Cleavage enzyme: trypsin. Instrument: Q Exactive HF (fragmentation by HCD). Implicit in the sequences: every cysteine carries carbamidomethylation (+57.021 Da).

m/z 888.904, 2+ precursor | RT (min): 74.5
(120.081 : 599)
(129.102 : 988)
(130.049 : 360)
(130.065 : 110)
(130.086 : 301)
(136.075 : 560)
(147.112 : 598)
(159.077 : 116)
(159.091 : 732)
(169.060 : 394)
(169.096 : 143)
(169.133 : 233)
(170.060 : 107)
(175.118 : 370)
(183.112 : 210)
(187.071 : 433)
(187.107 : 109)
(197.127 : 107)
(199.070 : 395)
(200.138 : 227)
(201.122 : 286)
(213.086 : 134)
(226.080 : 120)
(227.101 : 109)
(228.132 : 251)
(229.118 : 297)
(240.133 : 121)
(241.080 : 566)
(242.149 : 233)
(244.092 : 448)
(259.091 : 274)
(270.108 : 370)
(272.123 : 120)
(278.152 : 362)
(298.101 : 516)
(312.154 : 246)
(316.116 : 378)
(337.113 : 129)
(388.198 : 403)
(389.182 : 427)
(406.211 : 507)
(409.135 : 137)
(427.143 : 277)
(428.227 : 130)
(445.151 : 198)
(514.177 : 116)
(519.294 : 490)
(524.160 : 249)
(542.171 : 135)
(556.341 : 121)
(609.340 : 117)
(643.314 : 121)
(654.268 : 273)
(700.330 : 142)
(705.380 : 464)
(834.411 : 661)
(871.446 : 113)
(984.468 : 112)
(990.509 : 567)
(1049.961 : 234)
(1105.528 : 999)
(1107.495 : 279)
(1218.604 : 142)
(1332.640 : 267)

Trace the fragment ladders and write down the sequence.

The precursor m/z of 888.904 at charge 2+ translates to a neutral mass of 1775.793 Da.

y series (read from the C-terminus; start 19.018, water plus a proton):
y1 147.112: +128.094 = K
y2 278.152: +131.040 = M
y3 406.211: +128.059 = Q
y4 519.294: +113.083 = L/I
y5 705.380: +186.086 = W
y6 834.411: +129.031 = E
y 990.509: +156.098 = a gap, perhaps R, or G + V
y 1105.528: +115.019 = D
y 1218.604: +113.076 = L/I
y 1332.640: +114.036 = N
From the end of the y ladder to the whole peptide (MH+): 444.16 = residues not identified by this step

Beginning at a proton (1.007), read the b ions from the N-terminus:
b 187.071: +186.064 = a gap, perhaps W, or A + D, or E + G
b 316.116: +129.045 = E
b 445.151: +129.035 = E

These steps get as far as [gap 186.064]EENLD[gap 156.098]EWLQMK, leaving the gaps open. L is written for L/I.

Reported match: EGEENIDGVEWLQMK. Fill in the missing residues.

The gap of 186.064 is EG, calculated 186.064.
The gap of 156.098 is GV, calculated 156.090.
Peptide mass: 1775.804 Da (calculated).

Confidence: confident
Fragment matches: 129.102 y1-H2O, 130.086 y1-NH3, 147.112 y1, 159.077 a2, 159.091 Imm-W, 169.060 b2-H2O, 187.071 b2, 200.138 internal NI-CO, 201.122 internal ID-CO, 226.080 internal EN-H2O, 228.132 internal NI, 229.118 internal ID, 241.080 internal EE-H2O, 242.149 internal LQ, 244.092 internal EN, 259.091 internal EE, 272.123 internal DGV, 278.152 y2, 298.101 b3-H2O, 316.116 b3, 388.198 y3-H2O, 389.182 y3-NH3, 406.211 y3, 427.143 b4-H2O, 428.227 internal WLQ, 445.151 b4, 519.294 y4, 542.171 b5-NH3, 654.268 b6-H2O, 705.380 y5, 834.411 y6, 990.509 y8, 1105.528 y9, 1218.604 y10, 1332.640 y11